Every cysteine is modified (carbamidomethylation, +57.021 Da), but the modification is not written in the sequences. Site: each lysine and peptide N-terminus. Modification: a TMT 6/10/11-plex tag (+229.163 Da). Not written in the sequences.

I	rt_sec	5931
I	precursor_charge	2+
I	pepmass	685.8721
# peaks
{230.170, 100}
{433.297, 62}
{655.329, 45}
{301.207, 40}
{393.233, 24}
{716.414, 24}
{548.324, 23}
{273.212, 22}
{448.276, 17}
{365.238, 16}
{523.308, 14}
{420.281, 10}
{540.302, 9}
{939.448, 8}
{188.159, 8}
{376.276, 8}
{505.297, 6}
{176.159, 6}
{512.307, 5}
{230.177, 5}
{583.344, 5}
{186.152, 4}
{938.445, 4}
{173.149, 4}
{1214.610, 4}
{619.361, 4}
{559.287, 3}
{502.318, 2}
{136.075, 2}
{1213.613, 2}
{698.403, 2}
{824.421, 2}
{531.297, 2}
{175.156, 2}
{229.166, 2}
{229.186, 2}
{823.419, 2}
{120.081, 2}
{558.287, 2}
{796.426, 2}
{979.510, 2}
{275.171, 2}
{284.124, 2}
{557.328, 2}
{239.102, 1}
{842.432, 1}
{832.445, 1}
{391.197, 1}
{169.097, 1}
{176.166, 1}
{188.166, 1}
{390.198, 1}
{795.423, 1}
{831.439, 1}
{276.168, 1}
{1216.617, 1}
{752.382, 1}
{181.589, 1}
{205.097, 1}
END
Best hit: YPFDADGK
Estimated confidence: favoured
Could also be: YFPDADGK, outside chance
The peaks leave doubt about the order of one residue pair.
Observed mass: 1369.730 Da
Assignments (top candidate): {"y1": 376.276, "y2": 433.297, "y3": 548.324, "y4": 619.361, "b1": 393.233, "b4": 752.382, "b5": 823.419, "b6": 938.445, "y3-NH3": 531.297, "a1": 365.238, "a5": 795.423, "immonium F": 120.081, "immonium Y": 136.075, "intact tag": 230.170}

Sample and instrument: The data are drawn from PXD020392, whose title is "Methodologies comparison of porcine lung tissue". The sample was obtained from Sus scrofa domesticus. Conditions of this sample: material: lung tissue; tmt mix: control and hydrogen sulfide inhalation lung samples; fraction: fraction 4. Protease: trypsin. The instrument was Orbitrap Fusion Lumos, and the fragmentation method was HCD.